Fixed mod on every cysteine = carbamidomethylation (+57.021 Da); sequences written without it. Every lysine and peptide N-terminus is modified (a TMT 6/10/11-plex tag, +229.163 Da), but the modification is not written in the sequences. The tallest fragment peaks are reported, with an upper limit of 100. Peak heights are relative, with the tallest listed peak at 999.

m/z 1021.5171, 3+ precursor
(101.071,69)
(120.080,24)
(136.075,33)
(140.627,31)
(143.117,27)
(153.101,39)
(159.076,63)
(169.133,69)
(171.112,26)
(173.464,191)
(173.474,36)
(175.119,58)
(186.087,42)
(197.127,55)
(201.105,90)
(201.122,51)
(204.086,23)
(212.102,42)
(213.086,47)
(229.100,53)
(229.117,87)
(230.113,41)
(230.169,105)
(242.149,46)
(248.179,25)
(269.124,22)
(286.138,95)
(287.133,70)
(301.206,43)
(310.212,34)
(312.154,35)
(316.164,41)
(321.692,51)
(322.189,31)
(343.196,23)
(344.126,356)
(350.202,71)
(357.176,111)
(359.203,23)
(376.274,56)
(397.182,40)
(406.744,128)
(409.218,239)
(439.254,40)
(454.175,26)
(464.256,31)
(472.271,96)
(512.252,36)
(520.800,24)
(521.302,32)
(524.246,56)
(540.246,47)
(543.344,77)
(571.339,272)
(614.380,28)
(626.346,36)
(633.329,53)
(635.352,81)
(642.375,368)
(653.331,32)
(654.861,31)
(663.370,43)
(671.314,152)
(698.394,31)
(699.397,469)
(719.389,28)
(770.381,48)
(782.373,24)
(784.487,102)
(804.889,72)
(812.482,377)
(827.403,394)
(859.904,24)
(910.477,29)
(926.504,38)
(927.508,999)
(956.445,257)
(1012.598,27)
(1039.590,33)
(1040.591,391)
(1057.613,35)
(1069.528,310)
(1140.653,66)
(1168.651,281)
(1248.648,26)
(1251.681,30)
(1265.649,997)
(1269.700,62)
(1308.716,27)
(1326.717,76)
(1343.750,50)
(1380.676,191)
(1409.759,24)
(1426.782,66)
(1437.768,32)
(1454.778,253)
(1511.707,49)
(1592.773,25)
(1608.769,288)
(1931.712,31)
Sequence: AGNVAGIDLQTGQPMDPVLEGVFDSFR
Match probability: 0.99
Close rivals: none
Mods: only the fixed ones
Theoretical neutral mass: 3061.5382 Da
Matched intensity: 86%
Source protein: T-complex protein 1 subunit zeta (CTHT_0019120, G0S2Z9)
Measured neutral mass: 3061.529 Da
Order taken from the database: G2-N3, P17-V18
Peak assignments:
m/z 101.071: imm Q
m/z 120.080: imm F
m/z 143.117: int VA-CO
m/z 159.076: int TG
m/z 169.133: int PV-CO
m/z 171.112: int VA
m/z 175.119: y1
m/z 186.087: int GQ
m/z 197.127: int PV
m/z 201.105: int PM-CO
m/z 201.122: int ID-CO
m/z 212.102: int QT-H2O
m/z 213.086: int DP
m/z 229.100: int PM
m/z 229.117: int ID
m/z 230.113: int QT
m/z 230.169: whole tag
m/z 242.149: int LQ
m/z 269.124: int QTG-H2O
m/z 286.138: int GID
m/z 287.133: int QTG
m/z 301.206: b1
m/z 310.212: int PVL
m/z 312.154: int DPV
m/z 322.189: y2
m/z 343.196: int LQT
m/z 344.126: int PMD
m/z 357.176: int DLQ
m/z 409.218: y3
m/z 439.254: int PVLE
m/z 472.271: b3
m/z 524.246: y4
m/z 540.246: int PMDPV
m/z 543.344: a4
m/z 571.339: b4
m/z 614.380: a5
m/z 633.329: y11 2+
m/z 642.375: b5
m/z 653.331: int PMDPVL
m/z 671.314: y5
m/z 699.397: b6
m/z 770.381: y6
m/z 784.487: a7
m/z 804.889: y14 2+
m/z 812.482: b7
m/z 827.403: y7
m/z 859.904: y15-H2O 2+
m/z 910.477: b8-NH3
m/z 927.508: b8
m/z 956.445: y8
m/z 1012.598: a9
m/z 1040.591: b9
m/z 1069.528: y9
m/z 1140.653: a10
m/z 1168.651: b10
m/z 1251.681: b11-H2O
m/z 1265.649: y11
m/z 1269.700: b11
m/z 1308.716: b12-H2O
m/z 1326.717: b12
m/z 1380.676: y12
m/z 1426.782: a13
m/z 1454.778: b13
m/z 1511.707: y13
m/z 1608.769: y14

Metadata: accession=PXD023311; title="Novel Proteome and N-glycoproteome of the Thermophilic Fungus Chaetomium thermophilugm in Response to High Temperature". Material from Thermochaetoides thermophila was analysed. The sample: strain: CGMCC 3.17990; material: mycelium; medium: CCM medium; time: 3 days growth; temperature: 30, 50 and 55 °C mixed in one TMT set; fraction: 4. Digestion protease: trypsin. Instrument: Q Exactive Plus (fragmentation by HCD).